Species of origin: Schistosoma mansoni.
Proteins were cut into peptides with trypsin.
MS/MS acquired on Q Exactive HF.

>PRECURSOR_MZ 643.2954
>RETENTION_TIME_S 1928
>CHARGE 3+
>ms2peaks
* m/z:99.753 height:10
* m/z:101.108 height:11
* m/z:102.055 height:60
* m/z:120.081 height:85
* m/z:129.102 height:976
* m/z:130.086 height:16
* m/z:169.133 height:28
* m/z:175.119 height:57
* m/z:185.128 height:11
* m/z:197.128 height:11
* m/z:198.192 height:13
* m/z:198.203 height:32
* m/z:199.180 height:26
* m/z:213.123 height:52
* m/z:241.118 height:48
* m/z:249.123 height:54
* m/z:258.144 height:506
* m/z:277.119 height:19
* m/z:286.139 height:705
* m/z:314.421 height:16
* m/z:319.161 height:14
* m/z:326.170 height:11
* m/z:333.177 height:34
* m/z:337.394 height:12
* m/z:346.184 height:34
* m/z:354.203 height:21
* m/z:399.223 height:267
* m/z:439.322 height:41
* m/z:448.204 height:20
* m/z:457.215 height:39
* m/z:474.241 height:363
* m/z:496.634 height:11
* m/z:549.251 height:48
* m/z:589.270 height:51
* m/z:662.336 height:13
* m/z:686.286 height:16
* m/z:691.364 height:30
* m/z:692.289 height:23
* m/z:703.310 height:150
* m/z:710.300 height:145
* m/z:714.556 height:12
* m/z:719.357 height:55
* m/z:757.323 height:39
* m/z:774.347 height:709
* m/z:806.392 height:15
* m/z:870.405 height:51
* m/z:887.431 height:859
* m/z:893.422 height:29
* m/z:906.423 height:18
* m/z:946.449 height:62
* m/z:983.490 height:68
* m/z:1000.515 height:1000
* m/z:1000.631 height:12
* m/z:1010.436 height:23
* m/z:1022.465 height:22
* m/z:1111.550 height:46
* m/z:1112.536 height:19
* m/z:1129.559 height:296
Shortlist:
* KYDSSEPVESSGLTDGEK (prob. 90%)
Mods: none | Molecular formula: C80H126N20O35 | Calculated monoisotopic mass: 1926.8694 Da | Share of listed intensity explained: 27% | Bond coverage: 9 of 17 | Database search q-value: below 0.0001 | Measured neutral mass: 1926.864 Da
Assignments: [(129.102, "y1-H2O"), (258.144, "y2-H2O"), (710.300, "b6"), (102.055, "E immonium"), (719.357, "y7"), (549.251, "y5"), (333.177, "y3"), (893.422, "y9"), (692.289, "b6-H2O"), (1022.465, "y10"), (448.204, "y4"), (906.423, "b8"), (130.086, "y1-NH3"), (806.392, "y8"), (662.336, "y6"), (101.108, "a1")]